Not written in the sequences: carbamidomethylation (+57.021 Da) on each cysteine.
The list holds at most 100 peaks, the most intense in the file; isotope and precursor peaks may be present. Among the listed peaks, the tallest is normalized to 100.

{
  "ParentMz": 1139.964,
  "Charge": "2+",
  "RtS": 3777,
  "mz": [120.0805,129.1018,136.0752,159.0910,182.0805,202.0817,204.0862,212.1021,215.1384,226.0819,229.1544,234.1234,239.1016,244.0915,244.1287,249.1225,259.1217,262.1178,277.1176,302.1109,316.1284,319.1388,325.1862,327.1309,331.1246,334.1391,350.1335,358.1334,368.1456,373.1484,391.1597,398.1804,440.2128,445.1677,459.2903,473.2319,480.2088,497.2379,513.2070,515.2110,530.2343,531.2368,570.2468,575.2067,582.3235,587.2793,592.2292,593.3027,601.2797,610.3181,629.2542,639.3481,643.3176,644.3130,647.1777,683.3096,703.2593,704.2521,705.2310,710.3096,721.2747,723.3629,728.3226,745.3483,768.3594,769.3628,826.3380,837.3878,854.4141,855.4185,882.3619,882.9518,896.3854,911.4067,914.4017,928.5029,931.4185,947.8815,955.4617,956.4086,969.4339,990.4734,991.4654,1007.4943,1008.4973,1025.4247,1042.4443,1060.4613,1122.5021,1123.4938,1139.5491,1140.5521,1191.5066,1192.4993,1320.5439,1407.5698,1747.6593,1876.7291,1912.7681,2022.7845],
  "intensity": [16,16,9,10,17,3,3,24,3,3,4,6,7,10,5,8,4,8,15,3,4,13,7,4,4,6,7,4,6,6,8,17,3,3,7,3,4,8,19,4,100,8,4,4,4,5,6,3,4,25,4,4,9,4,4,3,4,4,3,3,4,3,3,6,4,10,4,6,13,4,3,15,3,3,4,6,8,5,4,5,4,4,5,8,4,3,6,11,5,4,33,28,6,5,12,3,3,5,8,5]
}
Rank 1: TKDQNGTWEMESNENFEGY, 99%
Formula: C96H135N25O38S
Intensity explained: 26%
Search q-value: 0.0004
Source protein: Retinol-binding protein 2 (Rbp2, Q08652)
Location: 2-20
Neutral mass: 2277.913 Da
Residues whose order the peaks leave open: T1-Q4, G6-T7, N13-E14
Peak identities: y1 182.0805; y2 239.1016; y3 368.1456; y4 515.2110; y5 629.2542; b4 473.2319; b5 587.2793; b7 745.3483; b8 931.4185; b9 1060.4613; b10 1191.5066; b11 1320.5439; b12 1407.5698; b16++ 956.4086; y3-H2O 350.1335; b5-NH3 570.2468; b7-NH3 728.3226; b8-NH3 914.4017; b9-H2O 1042.4443; b15-NH3 1747.6593; b16-NH3++ 947.8815; b17-H2O 2022.7845; internal FEG-H2O 316.1284; internal ESN 331.1246; internal FEG 334.1391; internal DQN 358.1334; internal ENF-H2O 373.1484; internal ENF 391.1597; internal SNEN 445.1677; imm(F) 120.0805; imm(Y) 136.0752; imm(W) 159.0910

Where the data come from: Sample origin: Mus musculus. The peptides were measured without protease digestion. Acquisition instrument: Q Exactive.